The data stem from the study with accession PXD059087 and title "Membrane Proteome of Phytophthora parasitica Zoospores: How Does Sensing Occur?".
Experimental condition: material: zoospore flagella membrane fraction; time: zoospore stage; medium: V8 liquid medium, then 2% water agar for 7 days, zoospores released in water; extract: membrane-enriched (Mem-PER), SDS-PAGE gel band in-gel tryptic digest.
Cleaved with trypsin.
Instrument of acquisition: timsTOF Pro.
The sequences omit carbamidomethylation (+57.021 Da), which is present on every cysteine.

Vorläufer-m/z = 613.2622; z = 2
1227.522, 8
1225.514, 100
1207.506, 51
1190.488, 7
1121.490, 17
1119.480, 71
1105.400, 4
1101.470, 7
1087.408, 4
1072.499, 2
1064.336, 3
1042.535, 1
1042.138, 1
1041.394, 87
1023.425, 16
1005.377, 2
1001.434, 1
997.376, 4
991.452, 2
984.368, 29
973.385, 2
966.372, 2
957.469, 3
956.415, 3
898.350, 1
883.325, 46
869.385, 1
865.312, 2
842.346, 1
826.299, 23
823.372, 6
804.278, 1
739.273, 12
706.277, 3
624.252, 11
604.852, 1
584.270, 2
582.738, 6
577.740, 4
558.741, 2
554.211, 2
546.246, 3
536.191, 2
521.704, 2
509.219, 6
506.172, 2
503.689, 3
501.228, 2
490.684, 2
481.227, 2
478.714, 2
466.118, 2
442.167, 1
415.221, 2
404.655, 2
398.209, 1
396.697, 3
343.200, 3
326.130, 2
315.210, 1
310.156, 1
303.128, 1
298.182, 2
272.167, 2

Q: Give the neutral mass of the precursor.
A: That works out to 1224.510 Da: (m/z − 1.00728) × 2.

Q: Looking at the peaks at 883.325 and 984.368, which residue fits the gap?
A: Between the peaks lies a gap of 101.043, matching threonine (T), for which the residue mass is 101.048.

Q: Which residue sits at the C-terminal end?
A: Residue: arginine (R).

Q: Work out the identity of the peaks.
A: 509.219 (y4) | 624.252 (y5) | 739.273 (y6) | 826.299 (y7) | 883.325 (y8) | 442.167 (y8^2+) | 984.368 (y9) | 1041.394 (y10) | 577.740 (y11^2+) | 343.200 (b4) | 404.655 (y7-H2O^2+) | 865.312 (y8-H2O) | 966.372 (y9-H2O) | 584.270 (b7-H2O) | 1225.514 (parent)

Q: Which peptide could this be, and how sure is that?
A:
1) ALGTGSDDSSCR | very high

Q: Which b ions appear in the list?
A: b4.

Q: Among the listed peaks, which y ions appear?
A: y4, y5, y6, y7, y8, y9, y10 and y11.

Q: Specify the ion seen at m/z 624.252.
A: You are looking at y5 at m/z 624.252, which corresponds to the last 5 residues (DSSCR), charge 1+.

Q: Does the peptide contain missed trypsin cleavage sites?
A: No site was missed.